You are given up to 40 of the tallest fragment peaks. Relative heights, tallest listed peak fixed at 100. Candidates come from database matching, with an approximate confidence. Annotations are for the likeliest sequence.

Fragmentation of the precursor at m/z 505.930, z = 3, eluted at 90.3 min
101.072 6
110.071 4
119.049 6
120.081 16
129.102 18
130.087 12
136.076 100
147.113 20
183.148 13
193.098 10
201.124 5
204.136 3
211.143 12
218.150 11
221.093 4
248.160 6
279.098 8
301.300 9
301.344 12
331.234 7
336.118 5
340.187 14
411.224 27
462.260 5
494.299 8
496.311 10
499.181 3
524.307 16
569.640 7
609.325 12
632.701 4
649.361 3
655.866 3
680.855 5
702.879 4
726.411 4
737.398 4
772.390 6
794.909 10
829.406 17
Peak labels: 129.102 = y_1-18, 130.087 = y_1-17, 136.076 = Y immonium, 147.113 = y_1, 183.148 = a_2, 193.098 = YG-28 internal, 201.124 = y_2-17, 211.143 = b_2, 218.150 = y_2, 221.093 = YG internal, 279.098 = YD internal, 331.234 = y_3, 336.118 = GYD internal, 340.187 = b_3, 411.224 = b_4, 494.299 = y_4, 496.311 = a_5, 499.181 = YGYD internal, 524.307 = b_5, 609.325 = y_5, 772.390 = y_6, 829.406 = y_7
Rank 1: PLEALYGYDYLAK (secure, 99%)
PTMs: none | Molecular formula: C73H106N14O21 | Theoretical neutral mass: 1514.7657 Da | Matched intensity: 75% | Bond coverage: 11 of 12 | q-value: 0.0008 | Protein match: Serine hydrolase BPHL (Bphl, Q8R164) | Residues: 192-204 | Organism: Mus musculus | Stretches of unproven order: P1-L2

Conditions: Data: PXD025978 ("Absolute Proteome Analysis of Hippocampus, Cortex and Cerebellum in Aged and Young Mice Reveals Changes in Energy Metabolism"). The analysed material came from Mus musculus. Sample details: strain: C57BL/10J; extract: SDS lysate, MED FASP LysC and trypsin digest. Protein digestion was performed with trypsin. Instrument: Q Exactive HF, HCD.